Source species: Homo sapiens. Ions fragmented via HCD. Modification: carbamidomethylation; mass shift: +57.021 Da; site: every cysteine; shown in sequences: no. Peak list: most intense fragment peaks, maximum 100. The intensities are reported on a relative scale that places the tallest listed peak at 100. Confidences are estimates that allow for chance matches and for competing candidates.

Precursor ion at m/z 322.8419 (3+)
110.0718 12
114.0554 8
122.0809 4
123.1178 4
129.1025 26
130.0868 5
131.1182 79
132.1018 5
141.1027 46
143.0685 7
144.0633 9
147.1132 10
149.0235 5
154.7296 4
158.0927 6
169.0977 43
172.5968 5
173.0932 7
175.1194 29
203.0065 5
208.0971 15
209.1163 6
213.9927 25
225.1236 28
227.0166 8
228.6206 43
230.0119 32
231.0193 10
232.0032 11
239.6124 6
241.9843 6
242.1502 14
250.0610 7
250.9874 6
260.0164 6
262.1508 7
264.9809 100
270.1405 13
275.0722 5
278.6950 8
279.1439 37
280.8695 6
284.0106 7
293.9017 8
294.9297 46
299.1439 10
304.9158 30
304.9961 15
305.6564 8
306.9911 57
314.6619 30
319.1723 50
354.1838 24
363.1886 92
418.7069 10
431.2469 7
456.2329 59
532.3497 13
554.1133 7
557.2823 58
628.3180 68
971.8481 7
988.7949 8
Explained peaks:
mz,ion
175.1194,y1
262.1508,y2
319.1723,y3
456.2329,y4
228.6206,y4 2+
557.2823,y5
279.1439,y5 2+
628.3180,y6
314.6619,y6 2+
363.1886,y7 2+
242.1502,b2
158.0927,y1-NH3
270.1405,y5-H2O 2+
305.6564,y6-H2O 2+
354.1838,y7-H2O 2+
418.7069,y8-NH3 2+
225.1236,b2-NH3
141.1027,PA-CO internal
169.0977,PA internal
173.0932,AT internal
110.0718,Imm-H
Assignment: LQPATHGSR (near certain, 99%)
Modified residues: none
Theoretical neutral mass: 965.5043 Da
Cleavages seen: 7 of 8
Taxon: Homo sapiens
Precursor neutral mass: 965.504 Da
Order not shown by the fragments: L1-Q2